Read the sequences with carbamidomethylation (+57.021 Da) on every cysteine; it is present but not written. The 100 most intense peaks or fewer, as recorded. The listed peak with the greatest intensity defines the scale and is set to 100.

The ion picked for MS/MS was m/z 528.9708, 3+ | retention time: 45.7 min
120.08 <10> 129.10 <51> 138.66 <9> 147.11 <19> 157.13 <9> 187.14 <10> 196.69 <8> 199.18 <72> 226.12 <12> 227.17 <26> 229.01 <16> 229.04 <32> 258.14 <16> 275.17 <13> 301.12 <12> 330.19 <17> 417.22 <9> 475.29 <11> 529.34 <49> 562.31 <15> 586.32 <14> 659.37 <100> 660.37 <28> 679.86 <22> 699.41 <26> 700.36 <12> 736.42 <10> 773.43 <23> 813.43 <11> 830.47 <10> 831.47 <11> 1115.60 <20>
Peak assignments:
- y6, 659.37
- a2, 199.18
- y1-H2O, 129.10
- y6 M+1, 660.37
- b2, 227.17
- b6, 699.41
- y7, 773.43
- y12++, 679.86
- y10, 1115.60
- y1, 147.11
- y6++, 330.19
- y2-NH3, 258.14
- y5, 562.31
- y2, 275.17
- y4, 475.29
- y13++, 736.42
Plausible peptides: {"IIDKTQLNPSSLQK": "99%"}
Elemental formula: C69H121N19O23
Organism: Homo sapiens
Observed mass: 1583.891 Da
Order not shown by the fragments: D3-K4, T5-Q6, S11-L12

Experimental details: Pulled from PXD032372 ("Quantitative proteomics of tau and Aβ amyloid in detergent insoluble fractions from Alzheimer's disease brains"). Organism: Homo sapiens. Experimental condition: material: frontal cortex; clinical group: Alzheimer's disease. The sample was digested using trypsin. Instrument: Orbitrap Eclipse (fragmentation by HCD).